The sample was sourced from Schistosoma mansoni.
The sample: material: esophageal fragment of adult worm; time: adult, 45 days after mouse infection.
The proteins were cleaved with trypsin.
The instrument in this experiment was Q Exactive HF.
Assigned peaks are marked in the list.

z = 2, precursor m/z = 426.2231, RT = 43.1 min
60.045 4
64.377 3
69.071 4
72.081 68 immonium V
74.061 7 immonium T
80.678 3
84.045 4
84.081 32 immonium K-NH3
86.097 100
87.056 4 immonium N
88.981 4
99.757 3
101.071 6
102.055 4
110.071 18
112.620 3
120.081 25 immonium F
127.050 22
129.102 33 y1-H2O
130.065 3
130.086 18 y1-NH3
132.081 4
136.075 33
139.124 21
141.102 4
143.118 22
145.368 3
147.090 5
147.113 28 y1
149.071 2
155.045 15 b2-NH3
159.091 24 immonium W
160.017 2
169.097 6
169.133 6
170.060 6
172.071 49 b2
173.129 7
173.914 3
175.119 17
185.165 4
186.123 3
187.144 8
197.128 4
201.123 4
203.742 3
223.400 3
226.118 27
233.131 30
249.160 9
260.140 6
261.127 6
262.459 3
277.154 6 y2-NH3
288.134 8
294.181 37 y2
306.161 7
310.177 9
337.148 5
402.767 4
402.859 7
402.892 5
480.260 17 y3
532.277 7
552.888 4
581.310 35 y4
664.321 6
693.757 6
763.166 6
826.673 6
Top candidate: GNVTWFK (probable)
Monoisotopic mass: 850.4337 Da
Matched intensity: 44%
Bond coverage: 5 of 6
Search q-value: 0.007